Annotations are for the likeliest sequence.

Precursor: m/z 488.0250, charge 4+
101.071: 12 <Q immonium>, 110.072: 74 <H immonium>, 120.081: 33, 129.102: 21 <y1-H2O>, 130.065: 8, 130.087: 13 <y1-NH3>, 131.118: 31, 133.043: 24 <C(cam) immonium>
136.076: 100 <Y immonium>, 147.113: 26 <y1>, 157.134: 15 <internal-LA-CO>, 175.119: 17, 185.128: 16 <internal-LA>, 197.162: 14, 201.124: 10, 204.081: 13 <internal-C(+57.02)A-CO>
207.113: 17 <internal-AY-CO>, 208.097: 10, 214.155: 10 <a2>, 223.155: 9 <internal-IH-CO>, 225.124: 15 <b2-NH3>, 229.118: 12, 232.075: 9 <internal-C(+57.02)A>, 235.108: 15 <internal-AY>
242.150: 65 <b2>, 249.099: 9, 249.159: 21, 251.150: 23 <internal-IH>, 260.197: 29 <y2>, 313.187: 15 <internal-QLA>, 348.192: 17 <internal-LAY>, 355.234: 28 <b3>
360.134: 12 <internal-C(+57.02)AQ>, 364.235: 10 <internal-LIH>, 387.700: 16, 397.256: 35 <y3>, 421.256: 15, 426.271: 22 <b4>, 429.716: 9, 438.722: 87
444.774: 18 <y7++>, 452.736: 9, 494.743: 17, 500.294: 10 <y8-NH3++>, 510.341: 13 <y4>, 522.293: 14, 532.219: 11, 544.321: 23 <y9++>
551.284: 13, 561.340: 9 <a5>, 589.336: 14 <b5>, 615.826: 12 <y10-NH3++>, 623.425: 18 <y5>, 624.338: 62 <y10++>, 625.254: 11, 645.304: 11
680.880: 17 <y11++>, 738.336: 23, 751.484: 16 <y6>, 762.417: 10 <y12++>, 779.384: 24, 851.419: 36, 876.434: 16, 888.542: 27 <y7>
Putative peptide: LQLAYIC(+57.02)AQHQLIHLK (0.99)
PTMs: carbamidomethylation on C7
Monoisotopic mass: 1948.0717 Da
Precursor mass error: -0.4 ppm
Share of listed intensity explained: 65%
Cleavages seen: 13 of 15
Residues whose order the peaks leave open: L1-Q2, A8-Q9

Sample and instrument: The sample derives from Homo sapiens. The protease used was trypsin. Fragmentation | HCD.